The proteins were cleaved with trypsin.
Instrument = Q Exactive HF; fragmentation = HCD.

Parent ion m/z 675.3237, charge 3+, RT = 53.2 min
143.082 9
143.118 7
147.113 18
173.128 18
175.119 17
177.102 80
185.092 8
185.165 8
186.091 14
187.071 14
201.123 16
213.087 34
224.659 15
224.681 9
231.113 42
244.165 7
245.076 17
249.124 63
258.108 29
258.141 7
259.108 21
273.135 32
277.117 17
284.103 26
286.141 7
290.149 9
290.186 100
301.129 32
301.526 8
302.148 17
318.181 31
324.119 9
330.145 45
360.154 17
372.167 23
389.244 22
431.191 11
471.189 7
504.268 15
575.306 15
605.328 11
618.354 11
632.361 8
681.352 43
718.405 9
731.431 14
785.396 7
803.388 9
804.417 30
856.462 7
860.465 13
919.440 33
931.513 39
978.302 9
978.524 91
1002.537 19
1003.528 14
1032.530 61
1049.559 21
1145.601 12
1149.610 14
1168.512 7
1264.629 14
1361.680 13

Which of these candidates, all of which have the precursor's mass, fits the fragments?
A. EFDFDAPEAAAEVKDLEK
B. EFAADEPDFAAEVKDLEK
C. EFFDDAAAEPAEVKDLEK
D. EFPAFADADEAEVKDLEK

It is B, EFAADEPDFAAEVKDLEK.

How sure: 99%
Peaks accounted for:
- 147.113: y1
- 389.244: y3
- 504.268: y4
- 632.361: y5
- 731.431: y6
- 860.465: y7
- 931.513: y8
- 1002.537: y9
- 1149.610: y10
- 575.306: y10^2+
- 1264.629: y11
- 1361.680: y12
- 681.352: y12^2+
- 803.388: y14^2+
- 277.117: b2
- 258.141: y2-18
- 259.108: b2-18
- 330.145: b3-18
- 249.124: a2
- 258.108: int. AAD
- 290.149: int. FAA
- 360.154: int. PDF
- 431.191: int. PDFA